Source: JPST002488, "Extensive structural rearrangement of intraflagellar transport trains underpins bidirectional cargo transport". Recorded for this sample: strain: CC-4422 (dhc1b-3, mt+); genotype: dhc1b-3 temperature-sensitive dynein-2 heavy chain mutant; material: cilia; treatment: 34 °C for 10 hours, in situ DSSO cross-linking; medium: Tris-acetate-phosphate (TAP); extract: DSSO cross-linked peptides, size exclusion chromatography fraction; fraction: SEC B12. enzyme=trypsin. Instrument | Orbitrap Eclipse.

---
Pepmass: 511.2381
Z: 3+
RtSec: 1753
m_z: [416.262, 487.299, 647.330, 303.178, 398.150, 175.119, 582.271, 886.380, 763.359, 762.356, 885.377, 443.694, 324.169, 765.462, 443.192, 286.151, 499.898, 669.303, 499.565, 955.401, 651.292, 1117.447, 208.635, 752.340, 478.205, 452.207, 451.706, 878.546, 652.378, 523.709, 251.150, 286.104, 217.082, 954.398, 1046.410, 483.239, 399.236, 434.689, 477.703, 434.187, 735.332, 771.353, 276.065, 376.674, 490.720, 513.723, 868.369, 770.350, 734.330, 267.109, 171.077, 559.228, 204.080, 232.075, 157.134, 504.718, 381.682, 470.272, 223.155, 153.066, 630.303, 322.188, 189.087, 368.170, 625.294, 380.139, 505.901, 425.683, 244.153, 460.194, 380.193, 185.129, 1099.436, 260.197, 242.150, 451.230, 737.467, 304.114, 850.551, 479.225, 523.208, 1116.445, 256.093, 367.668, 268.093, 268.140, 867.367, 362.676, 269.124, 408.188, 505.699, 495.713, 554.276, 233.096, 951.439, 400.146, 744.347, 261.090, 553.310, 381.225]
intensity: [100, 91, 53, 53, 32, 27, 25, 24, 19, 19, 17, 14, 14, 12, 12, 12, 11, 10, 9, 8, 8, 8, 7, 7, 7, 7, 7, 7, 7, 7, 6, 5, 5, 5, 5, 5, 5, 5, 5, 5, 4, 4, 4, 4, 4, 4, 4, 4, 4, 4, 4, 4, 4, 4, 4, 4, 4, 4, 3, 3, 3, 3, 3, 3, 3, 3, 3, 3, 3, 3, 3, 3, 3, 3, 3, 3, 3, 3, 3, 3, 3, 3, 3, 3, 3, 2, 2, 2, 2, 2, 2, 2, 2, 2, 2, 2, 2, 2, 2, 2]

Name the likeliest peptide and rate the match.
MEHIASTDC[+57.0215]ALQR, 99%

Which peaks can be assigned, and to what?
IA-CO internal = 157.134 | ST-H2O internal = 171.077 | y_1 = 175.119 | IA internal = 185.129 | ST internal = 189.087 | C[+57.0215]A-CO internal = 204.080 | y_3 2+ = 208.635 | TD internal = 217.082 | HI-CO internal = 223.155 | C[+57.0215]A internal = 232.075 | a_2 = 233.096 | LQ internal = 242.150 | y_4 2+ = 244.153 | HI internal = 251.150 | b_2 = 261.090 | EH internal = 267.109 | DC[+57.0215] internal = 276.065 | STD-H2O internal = 286.104 | y_2-NH3 = 286.151 | y_2 = 303.178 | STD internal = 304.114 | HIA internal = 322.188 | y_5 2+ = 324.169 | b_7-H2O 2+ = 376.674 | b_3-H2O = 380.139 | EHI internal = 380.193 | y_6 2+ = 381.682 | b_3 = 398.150 | y_3-NH3 = 399.236 | y_3 = 416.262 | b_8-H2O 2+ = 434.187 | b_8-H2O 2+ iso1 = 434.689 | b_8 2+ = 443.192 | EHIA internal = 451.230 | y_4-NH3 = 470.272 | y_4 = 487.299 | b_9 2+ = 523.208 | a_5 = 554.276 | b_5 = 582.271 | y_5-NH3 = 630.303 | y_5 = 647.330 | b_6-H2O = 651.292 | b_6 = 669.303 | y_6-H2O = 744.347 | b_7-H2O = 752.340 | y_6 = 762.356 | b_7 = 770.350 | b_8-H2O = 867.367 | b_8 = 885.377 | b_10 = 1116.445

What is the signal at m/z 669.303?
The signal at m/z 669.303 is annotated b_6: the first 6 residues (MEHIAS), charge 1+.

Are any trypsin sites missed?
Missed cleavages: none.